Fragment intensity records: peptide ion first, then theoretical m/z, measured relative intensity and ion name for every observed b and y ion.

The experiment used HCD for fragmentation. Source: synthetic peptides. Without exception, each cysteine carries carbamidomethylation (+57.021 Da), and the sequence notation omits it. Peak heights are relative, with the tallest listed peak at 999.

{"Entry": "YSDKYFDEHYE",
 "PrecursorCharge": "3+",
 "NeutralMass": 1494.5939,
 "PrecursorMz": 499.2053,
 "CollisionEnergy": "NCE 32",
 "Mz": [148.06,251.10,311.12,448.18,494.22,565.74,577.23,593.25,623.26,666.77,692.25,839.32,1002.38],
 "i": [440,140,500,470,330,310,340,110,210,569,999,769,649],
 "label": ["y1","b2","y2","y3","b4","y8++","y4","b9++","y9++","y10++","y5","y6","y7"]}

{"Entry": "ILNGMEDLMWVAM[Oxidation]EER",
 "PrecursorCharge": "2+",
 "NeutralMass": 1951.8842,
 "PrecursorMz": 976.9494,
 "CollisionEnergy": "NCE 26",
 "Mz": [175.12,227.18,304.16,341.22,398.24,433.20,580.24,651.28,658.32,750.35,773.35,863.87,886.43,920.41,936.42,1017.47,1067.46,1180.55,1203.55,1295.58,1302.62,1424.62,1612.68],
 "i": [40,230,100,70,70,110,180,739,40,599,230,120,60,50,999,170,599,150,40,280,60,270,70],
 "label": ["y1","b2","y2","b3","b4","y3","y4","y5","b6","y6","b7","y14++","b8","y15++","y7","b9","y8","y9","b10","y10","b11","y11","y13"]}

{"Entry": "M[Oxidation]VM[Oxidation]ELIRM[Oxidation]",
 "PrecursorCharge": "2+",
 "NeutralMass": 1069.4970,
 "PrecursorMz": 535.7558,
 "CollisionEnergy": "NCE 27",
 "Mz": [166.05,247.11,322.15,394.15,412.70,435.24,453.23,462.24,523.19,548.32,636.27,677.37,749.36,824.40,905.46,923.47],
 "i": [100,430,529,160,130,480,100,80,120,180,150,400,80,999,70,110],
 "label": ["y1","b2","y2","b3","y6++","y3","b7++","y7++","b4","y4","b5","y5","b6","y6","b7","y7"]}

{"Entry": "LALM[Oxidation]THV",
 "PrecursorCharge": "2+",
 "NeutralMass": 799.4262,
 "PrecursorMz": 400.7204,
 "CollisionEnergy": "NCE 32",
 "Mz": [118.09,185.13,255.15,298.21,308.66,344.18,356.19,503.23,616.31,687.35],
 "i": [130,859,939,40,250,50,699,609,999,949],
 "label": ["y1","b2","y2","b3","y5++","y6++","y3","y4","y5","y6"]}

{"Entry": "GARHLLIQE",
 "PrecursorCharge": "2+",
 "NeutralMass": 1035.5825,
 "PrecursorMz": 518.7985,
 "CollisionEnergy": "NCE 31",
 "Mz": [129.07,148.06,268.16,276.12,285.17,324.70,381.24,389.20,422.23,445.27,502.29,535.31,648.39,761.48,889.54],
 "i": [16,111,143,460,79,729,412,143,127,539,16,380,999,983,79],
 "label": ["b2","y1","b5++","y2","b3","b6++","b7++","y3","b4","b8++","y4","b5","b6","b7","b8"]}

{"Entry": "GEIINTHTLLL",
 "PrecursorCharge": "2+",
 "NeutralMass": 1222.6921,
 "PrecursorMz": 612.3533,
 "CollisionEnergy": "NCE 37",
 "Mz": [132.10,187.07,245.19,300.16,413.24,527.28,596.38,628.33,697.42,765.39,811.47,866.44,924.55,979.52,1037.64,1092.60],
 "i": [390,999,380,519,40,10,110,40,70,70,100,330,100,150,30,30],
 "label": ["y1","b2","y2","b3","b4","b5","y5","b6","y6","b7","y7","b8","y8","b9","y9","b10"]}

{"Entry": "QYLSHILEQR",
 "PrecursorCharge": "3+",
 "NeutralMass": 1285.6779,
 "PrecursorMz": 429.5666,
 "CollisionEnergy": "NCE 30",
 "Mz": [175.12,303.18,398.23,432.22,441.74,498.29,545.30,579.82,658.39,795.45,882.48],
 "i": [100,350,360,340,470,220,999,50,669,70,70],
 "label": ["y1","y2","y6++","y3","y7++","y8++","y4","y9++","y5","y6","y7"]}

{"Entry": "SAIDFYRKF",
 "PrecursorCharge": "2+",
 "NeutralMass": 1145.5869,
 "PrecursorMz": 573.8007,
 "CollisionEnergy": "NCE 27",
 "Mz": [159.08,166.09,272.16,294.18,380.71,387.19,438.22,450.28,491.26,494.77,530.28,534.26,613.35,760.41,853.42,875.44,981.52,988.53],
 "i": [260,100,100,50,80,130,160,60,40,719,140,20,230,390,60,999,40,310],
 "label": ["b2","y1","b3","y2","y5++","b4","y6++","y3","b8++","y7++","y8++","b5","y4","y5","b7","y6","b8","y7"]}